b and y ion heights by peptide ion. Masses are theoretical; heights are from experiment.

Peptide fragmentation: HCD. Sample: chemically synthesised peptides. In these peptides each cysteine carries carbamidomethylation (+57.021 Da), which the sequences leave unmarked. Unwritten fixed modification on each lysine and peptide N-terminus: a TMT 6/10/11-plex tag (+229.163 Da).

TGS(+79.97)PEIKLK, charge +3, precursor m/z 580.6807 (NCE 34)
331.218	2	b(1)
376.276	8	y(1)
388.239	2	b(2)
423.812	7	y(3) 2+
480.355	16	y(4) 2+
489.360	5	y(2)
544.876	1	y(5) 2+
555.238	3	b(3)
593.402	100	y(6) 2+
626.341	2	b(7) 2+
781.333	1	b(5)

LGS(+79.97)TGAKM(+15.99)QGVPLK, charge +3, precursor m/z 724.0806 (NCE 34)
293.710	3	y(3) 2+
343.254	14	b(1)
376.276	23	y(1)
400.276	8	b(2)
489.360	3	y(2)
567.274	1	b(3)
577.323	13	b(7) 2+
586.413	100	y(3)
650.840	5	b(8) 2+
687.931	7	y(8) 2+
714.870	5	b(9) 2+
723.449	24	y(9) 2+
742.502	13	y(5)
743.380	4	b(10) 2+
751.960	7	y(10) 2+
792.915	14	b(11) 2+
796.380	3	b(6)
802.484	14	y(11) 2+
870.561	4	y(6)
1017.596	2	y(7)

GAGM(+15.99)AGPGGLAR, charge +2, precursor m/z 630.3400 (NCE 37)
175.119	100	y(1)
246.156	6	y(2)
287.192	17	b(1)
358.229	20	b(2)
415.250	14	b(3)
416.262	6	y(4)
562.286	13	b(4)
570.336	22	y(6)
627.357	31	y(7)
633.323	9	b(5)
690.344	28	b(6)
698.394	44	y(8)
844.418	8	b(8)
901.440	15	b(9)
902.451	8	y(10)
1014.524	8	b(10)
1085.561	7	b(11)

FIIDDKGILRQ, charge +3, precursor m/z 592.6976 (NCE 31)
472.316	100	y(6) 2+
529.830	100	y(7) 2+
624.374	14	b(7) 2+
680.916	29	b(8) 2+
718.434	57	b(4)
737.458	14	b(9) 2+
833.461	29	b(5)

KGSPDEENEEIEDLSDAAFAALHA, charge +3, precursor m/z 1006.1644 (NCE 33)
227.114	56	y(2)
340.198	14	y(3)
411.235	12	y(4)
472.284	30	b(5) 2+
482.272	11	y(5)
536.806	9	b(6) 2+
587.428	6	b(1)
601.327	16	b(7) 2+
629.341	9	y(6)
658.348	16	b(8) 2+
700.378	7	y(7)
722.870	41	b(9) 2+
731.482	4	b(3)
771.415	7	y(8)
786.881	8	y(15) 2+
787.391	100	b(10) 2+
843.933	39	b(11) 2+
886.442	6	y(9)
908.454	25	b(12) 2+
943.561	6	b(5)
965.968	77	b(13) 2+
973.474	13	y(10)
1022.510	19	b(14) 2+
1066.026	5	b(15) 2+
1072.604	7	b(6)
1086.558	9	y(11)
1123.539	26	b(16) 2+
1159.058	19	b(17) 2+
1194.576	21	b(18) 2+
1268.111	6	b(19) 2+
1303.629	7	b(20) 2+
1330.627	13	y(13)
1339.148	7	b(21) 2+
1443.711	4	y(14)
1444.732	5	b(9)

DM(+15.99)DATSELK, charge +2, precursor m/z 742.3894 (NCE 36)
345.197	69	b(1)
376.276	78	y(1)
489.360	66	y(2)
492.233	7	b(2)
607.260	43	b(3)
618.402	27	y(3)
678.297	11	b(4)
705.434	68	y(4)
779.344	8	b(5)
806.482	34	y(5)
866.376	6	b(6)
877.519	100	y(6)
992.546	30	y(7)
995.419	17	b(7)
1108.503	12	b(8)
1139.582	6	y(8)

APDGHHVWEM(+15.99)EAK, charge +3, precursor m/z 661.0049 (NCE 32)
301.207	10	b(1)
354.187	9	b(5) 2+
376.276	12	y(1)
422.717	100	b(6) 2+
447.313	18	y(2)
472.251	54	b(7) 2+
513.287	20	b(3)
519.760	1	y(6) 2+
565.291	11	b(8) 2+
569.294	1	y(7) 2+
570.308	8	b(4)
576.355	14	y(3)
629.812	19	b(9) 2+
637.824	11	y(8) 2+
703.330	4	b(10) 2+
706.353	4	y(9) 2+
707.367	69	b(5)
723.391	11	y(4)
734.864	5	y(10) 2+
767.851	4	b(11) 2+
803.370	2	b(12) 2+
840.904	4	y(12) 2+
844.426	11	b(6)
852.433	12	y(5)
943.495	5	b(7)
1038.513	30	y(6)
1137.581	8	y(7)

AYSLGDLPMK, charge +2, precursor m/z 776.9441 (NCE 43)
301.207	100	b(1)
376.276	69	y(1)
464.271	48	b(2)
507.316	15	y(2)
551.303	53	b(3)
604.369	92	y(3)
664.387	13	b(4)
717.453	33	y(4)
721.408	11	b(5)
832.480	3	y(5)
836.435	95	b(6)
889.501	8	y(6)
949.519	13	b(7)
1002.586	3	y(7)
1046.572	1	b(8)
1089.618	2	y(8)
1252.681	2	y(9)

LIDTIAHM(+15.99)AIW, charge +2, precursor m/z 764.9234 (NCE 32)
205.097	2	y(1)
318.181	2	y(2)
343.254	4	b(1)
456.338	2	b(2)
497.300	44	b(7) 2+
536.254	1	y(4)
570.818	79	b(8) 2+
606.336	100	b(9) 2+
662.878	28	b(10) 2+
672.413	5	b(4)
673.313	2	y(5)
785.497	8	b(5)
856.534	22	b(6)
993.593	4	b(7)